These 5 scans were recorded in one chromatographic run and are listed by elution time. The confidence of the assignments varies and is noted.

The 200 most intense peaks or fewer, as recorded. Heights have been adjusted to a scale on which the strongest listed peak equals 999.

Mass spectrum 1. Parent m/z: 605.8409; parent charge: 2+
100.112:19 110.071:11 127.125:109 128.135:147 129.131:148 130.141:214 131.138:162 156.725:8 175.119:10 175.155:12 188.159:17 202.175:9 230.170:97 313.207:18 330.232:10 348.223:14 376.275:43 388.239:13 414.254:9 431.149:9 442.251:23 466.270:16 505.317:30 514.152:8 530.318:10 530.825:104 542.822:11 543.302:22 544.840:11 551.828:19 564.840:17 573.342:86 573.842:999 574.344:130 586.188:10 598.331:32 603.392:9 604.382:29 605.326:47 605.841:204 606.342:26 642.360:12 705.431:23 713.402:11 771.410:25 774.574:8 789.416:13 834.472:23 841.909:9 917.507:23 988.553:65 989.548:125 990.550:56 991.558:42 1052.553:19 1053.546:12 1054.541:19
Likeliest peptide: not identified

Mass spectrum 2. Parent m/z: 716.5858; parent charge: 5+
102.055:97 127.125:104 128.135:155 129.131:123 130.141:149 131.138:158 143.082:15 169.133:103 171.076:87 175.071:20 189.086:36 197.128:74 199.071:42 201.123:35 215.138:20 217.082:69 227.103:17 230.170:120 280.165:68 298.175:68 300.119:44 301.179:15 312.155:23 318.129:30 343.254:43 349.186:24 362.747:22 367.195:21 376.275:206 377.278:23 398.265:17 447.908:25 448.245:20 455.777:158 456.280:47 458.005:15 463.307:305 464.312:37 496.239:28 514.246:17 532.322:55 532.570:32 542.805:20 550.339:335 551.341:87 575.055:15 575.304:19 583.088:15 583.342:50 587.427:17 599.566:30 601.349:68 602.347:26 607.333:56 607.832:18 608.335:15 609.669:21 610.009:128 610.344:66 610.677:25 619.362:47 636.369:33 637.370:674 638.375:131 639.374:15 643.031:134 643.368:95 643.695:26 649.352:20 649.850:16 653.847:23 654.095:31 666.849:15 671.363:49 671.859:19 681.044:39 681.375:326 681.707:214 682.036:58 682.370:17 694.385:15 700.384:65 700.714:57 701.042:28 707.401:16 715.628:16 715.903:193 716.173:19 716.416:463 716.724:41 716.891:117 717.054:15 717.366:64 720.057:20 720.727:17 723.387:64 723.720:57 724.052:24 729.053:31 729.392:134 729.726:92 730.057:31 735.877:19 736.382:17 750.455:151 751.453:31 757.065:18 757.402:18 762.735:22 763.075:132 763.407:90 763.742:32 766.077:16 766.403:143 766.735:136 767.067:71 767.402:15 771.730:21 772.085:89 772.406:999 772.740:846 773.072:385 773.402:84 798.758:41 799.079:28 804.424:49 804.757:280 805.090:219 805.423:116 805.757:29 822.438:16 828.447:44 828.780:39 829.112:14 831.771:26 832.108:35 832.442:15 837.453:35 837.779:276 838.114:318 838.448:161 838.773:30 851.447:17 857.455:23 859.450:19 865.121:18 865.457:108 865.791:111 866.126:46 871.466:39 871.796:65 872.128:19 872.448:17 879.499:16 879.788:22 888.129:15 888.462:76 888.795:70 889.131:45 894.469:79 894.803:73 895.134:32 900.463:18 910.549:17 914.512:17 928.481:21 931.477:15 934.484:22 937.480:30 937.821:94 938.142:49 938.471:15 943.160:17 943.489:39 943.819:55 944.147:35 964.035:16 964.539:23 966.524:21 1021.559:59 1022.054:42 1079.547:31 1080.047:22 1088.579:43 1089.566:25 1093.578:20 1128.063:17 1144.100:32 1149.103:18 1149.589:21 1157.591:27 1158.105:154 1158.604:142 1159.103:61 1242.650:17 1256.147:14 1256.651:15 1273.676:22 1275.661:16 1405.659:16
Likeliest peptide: no confident match

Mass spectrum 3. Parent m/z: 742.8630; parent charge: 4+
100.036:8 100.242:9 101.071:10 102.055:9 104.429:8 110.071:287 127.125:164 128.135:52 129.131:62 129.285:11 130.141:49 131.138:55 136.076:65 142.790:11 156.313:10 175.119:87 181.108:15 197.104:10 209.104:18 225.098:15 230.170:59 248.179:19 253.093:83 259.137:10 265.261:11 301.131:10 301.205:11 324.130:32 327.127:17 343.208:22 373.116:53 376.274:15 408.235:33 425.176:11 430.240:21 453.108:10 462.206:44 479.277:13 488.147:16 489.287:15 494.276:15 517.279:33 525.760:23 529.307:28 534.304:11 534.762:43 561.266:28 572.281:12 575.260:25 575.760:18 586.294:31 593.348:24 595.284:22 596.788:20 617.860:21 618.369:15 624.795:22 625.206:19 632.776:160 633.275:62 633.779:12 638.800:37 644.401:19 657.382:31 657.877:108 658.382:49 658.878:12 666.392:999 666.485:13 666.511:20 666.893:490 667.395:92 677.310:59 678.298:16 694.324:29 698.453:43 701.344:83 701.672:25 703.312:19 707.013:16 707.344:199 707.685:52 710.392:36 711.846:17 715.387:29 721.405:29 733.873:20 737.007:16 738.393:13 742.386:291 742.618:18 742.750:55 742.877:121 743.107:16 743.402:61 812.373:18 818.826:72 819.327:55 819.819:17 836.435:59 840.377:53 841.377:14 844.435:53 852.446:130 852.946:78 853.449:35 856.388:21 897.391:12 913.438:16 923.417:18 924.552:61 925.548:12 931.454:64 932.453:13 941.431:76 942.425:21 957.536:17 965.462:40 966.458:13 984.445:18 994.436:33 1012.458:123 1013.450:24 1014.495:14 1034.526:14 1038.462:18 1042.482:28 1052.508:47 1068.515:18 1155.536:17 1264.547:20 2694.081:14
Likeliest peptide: none found

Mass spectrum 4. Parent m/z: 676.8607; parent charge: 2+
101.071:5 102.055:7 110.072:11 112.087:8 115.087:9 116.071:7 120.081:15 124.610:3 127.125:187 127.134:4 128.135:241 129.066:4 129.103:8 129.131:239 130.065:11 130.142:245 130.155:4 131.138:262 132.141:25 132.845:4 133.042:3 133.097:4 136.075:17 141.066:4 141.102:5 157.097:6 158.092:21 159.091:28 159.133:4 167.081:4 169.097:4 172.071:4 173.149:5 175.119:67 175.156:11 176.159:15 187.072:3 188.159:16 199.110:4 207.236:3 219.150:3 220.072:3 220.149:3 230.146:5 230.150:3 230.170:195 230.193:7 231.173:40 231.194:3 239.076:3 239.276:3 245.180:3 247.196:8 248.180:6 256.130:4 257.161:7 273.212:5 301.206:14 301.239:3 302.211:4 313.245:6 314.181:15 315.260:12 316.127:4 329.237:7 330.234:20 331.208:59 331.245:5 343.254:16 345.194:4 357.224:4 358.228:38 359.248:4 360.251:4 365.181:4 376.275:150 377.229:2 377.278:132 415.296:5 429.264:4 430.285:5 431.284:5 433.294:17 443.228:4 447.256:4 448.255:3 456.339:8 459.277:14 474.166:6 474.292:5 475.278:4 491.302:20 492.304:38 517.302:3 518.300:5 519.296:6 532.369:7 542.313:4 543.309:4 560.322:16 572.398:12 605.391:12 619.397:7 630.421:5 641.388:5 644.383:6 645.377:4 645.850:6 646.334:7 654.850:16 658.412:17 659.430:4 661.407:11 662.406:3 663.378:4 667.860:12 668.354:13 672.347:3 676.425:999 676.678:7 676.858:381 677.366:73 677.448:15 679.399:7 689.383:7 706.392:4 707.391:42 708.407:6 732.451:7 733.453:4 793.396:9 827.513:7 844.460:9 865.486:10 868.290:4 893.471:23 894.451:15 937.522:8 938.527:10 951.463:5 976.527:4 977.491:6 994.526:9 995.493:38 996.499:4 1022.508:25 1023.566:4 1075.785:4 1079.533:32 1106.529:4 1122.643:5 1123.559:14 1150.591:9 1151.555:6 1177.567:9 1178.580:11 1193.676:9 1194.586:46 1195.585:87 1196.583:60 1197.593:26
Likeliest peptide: no reliable match

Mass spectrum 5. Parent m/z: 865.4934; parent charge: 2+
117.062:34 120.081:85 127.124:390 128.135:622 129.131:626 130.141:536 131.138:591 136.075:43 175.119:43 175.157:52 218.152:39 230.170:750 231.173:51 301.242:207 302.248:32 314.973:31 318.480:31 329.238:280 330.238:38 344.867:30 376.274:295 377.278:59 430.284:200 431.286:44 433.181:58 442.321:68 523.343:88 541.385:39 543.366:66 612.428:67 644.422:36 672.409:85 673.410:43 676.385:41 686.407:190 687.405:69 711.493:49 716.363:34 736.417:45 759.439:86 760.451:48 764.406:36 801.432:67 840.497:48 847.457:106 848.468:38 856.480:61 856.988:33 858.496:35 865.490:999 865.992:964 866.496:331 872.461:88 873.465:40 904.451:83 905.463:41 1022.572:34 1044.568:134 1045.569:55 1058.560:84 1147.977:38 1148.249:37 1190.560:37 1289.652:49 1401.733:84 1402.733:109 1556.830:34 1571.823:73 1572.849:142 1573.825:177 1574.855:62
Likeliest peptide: unidentified

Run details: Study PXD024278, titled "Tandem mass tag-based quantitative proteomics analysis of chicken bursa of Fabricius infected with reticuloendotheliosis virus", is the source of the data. The sample derives from Gallus gallus. Experimental condition: strain: specific-pathogen-free chicken; material: bursa of Fabricius; fraction: 5. Peptides were produced with trypsin as the protease. Recorded with HCD fragmentation (instrument: Q Exactive Plus).